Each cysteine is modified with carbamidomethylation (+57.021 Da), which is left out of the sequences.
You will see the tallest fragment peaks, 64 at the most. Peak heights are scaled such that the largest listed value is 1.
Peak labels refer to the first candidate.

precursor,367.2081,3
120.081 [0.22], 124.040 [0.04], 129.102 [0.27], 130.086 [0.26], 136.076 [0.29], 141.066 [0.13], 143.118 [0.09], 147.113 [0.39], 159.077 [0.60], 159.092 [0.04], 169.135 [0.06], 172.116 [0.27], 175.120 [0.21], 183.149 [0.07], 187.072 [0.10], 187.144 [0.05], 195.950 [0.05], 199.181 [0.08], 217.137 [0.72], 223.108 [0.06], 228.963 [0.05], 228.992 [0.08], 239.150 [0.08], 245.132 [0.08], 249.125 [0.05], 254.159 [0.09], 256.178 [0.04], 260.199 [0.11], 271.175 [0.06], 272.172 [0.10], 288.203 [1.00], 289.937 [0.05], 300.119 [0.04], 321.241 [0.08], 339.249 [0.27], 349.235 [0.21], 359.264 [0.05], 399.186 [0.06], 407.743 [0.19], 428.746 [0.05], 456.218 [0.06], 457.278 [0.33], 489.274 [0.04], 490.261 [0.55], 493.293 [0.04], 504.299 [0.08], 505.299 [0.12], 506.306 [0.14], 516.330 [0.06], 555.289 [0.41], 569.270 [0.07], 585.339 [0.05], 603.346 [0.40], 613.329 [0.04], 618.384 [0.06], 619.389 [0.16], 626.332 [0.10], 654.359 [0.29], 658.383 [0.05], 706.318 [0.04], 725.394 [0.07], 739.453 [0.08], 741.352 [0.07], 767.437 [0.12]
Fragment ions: 147.113 is y1 +K | 260.199 is y2 +I | 359.264 is y3 +V | 658.383 is y6 +PSD | 407.743 is y7++ +R | 457.278 is y8++ +V | 187.072 is b2 +DA | 626.332 is b6 | 741.352 is b7 +D | 129.102 is y1-H2O | 130.086 is y1-NH3 | 159.077 is a2 | 300.119 is int(PSD) | 399.186 is int(PSDV) | 456.218 is int(RPSD)
First choice: DAVRPSDVIK (very high, 99%)
PTMs: none; Monoisotopic mass: 1098.6033 Da; Share of listed intensity explained: 26%; Precursor neutral mass: 1098.602 Da; Order not shown by the fragments: D1-A2, P5-S6

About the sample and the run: Experimental condition: organism: Metallosphaera javensis; material: whole cells; treatment: none (host monoculture). Peptides were produced with trypsin as the protease. Acquisition details: instrument Orbitrap Exploris 480, fragmentation HCD.